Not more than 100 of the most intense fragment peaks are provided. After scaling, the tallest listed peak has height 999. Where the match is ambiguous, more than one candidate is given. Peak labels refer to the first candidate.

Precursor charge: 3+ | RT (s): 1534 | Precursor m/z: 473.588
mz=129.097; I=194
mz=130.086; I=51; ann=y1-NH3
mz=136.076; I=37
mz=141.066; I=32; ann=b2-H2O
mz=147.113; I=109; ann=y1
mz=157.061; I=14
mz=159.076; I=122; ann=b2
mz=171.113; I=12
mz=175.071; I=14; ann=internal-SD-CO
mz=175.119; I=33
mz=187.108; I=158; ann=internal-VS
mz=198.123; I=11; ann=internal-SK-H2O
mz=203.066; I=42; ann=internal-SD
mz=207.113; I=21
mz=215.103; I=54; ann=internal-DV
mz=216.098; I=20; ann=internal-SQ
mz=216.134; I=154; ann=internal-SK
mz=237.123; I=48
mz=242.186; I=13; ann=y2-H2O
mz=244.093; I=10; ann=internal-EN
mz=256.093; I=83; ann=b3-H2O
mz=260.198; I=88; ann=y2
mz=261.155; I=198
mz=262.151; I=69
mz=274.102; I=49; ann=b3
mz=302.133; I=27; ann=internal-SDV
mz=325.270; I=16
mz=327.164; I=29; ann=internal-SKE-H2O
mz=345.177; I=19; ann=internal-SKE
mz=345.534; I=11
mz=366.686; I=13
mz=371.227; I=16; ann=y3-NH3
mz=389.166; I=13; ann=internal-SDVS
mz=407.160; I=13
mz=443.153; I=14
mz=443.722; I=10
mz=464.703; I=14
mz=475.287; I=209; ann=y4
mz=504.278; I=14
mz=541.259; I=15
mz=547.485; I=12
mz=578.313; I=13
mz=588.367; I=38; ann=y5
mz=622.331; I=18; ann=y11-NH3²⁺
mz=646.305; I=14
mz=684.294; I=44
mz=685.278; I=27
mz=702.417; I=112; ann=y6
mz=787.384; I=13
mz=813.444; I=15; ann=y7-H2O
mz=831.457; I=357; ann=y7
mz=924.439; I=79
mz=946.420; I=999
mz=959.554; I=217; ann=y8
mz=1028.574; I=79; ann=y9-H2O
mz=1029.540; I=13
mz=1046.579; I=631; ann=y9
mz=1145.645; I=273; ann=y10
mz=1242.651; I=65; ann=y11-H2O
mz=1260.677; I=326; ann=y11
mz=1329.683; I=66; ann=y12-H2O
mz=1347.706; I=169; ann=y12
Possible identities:
  ASDVSKENISQLK (very high, 99%)
Mods: none
Molecular formula: C59H103N17O23
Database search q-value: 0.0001
Protein match: Major facilitator superfamily-related transporter, putative (PF3D7_0914700, Q8I305)
Location: 2-14
Species: Plasmodium falciparum
Measured neutral mass: 1417.742 Da
Residues the ladder does not order: S10-Q11

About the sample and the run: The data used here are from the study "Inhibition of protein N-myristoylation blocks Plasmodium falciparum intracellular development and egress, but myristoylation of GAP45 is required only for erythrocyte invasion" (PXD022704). Organism(s): Plasmodium falciparum 3D7. Peptides were generated by digestion with trypsin. The mass spectrometer was Q Exactive.